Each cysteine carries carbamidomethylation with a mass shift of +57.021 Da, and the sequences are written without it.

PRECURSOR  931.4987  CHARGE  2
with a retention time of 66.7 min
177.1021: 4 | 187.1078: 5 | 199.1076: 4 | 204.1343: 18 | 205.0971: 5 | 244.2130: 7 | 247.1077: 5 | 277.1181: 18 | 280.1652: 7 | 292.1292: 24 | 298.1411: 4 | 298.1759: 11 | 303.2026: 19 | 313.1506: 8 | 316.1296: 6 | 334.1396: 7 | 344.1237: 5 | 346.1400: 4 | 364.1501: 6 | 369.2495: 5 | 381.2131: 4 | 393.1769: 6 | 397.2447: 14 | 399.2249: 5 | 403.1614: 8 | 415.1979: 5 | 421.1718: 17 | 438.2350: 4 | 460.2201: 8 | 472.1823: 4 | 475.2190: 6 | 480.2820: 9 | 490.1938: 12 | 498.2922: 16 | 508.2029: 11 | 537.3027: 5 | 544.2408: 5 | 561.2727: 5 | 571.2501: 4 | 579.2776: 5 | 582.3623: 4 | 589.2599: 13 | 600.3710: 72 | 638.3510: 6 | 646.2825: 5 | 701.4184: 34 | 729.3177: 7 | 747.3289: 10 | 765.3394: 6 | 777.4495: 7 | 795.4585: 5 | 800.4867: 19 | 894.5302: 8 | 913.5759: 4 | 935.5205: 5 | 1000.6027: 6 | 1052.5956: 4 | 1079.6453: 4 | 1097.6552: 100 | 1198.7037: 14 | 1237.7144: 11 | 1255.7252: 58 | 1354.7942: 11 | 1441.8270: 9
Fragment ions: 204.1343 y2 +GK, 303.2026 y3 +V, 600.3710 y6 +PTV, 701.4184 y7 +T, 800.4867 y8 +V, 913.5759 y9 +I, 1000.6027 y10 +S, 1097.6552 y11 +P, 1198.7037 y12 +T, 1255.7252 y13 +G, 1354.7942 y14 +V, 1441.8270 y15 +S, 292.1292 b3 +SGF, 421.1718 b4 +E, 508.2029 b5 +S, 765.3394 b8 +VGT, 187.1078 y2-17, 582.3623 y6-18, 1079.6453 y11-18, 1237.7144 y13-18, 403.1614 b4-18, 490.1938 b5-18, 589.2599 b6-18, 646.2825 b7-18, 747.3289 b8-18, 393.1769 a4, 177.1021 internal GF-28, 199.1076 internal TP, 205.0971 internal GF, 277.1181 internal FE, 280.1652 internal PSI-18, 298.1759 internal PSI, 316.1296 internal GFE-18, 334.1396 internal GFE, 346.1400 internal FES-18, 364.1501 internal FES, 397.2447 internal PSIV, 399.2249 internal TPSI, 498.2922 internal PSIVT
Matches: {"SGFESVGTPSIVTPTVVGK": "almost certain, 99%"}
Chemical formula: C83H136N20O28
Calculated monoisotopic mass: 1860.9833 Da
Matched intensity: 81%
Neutral mass: 1860.983 Da
Order not shown by the fragments: S1-F3, P14-V16, G18-K19

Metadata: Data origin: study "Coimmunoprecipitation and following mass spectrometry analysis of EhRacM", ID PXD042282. Taxonomy: Entamoeba histolytica HM-1:IMSS. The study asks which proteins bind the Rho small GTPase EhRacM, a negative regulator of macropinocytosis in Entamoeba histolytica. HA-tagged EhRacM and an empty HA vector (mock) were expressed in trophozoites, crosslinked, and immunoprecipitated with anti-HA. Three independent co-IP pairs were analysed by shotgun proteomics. The sample: strain: HM-1:IMSS; material: trophozoites; genotype: empty vector (pEhEx-HA mock); treatment: DSP crosslinking; medium: BIS medium; extract: anti-HA co-immunoprecipitation eluate. Protease used: trypsin. Mass spectrometer: Orbitrap Fusion Lumos.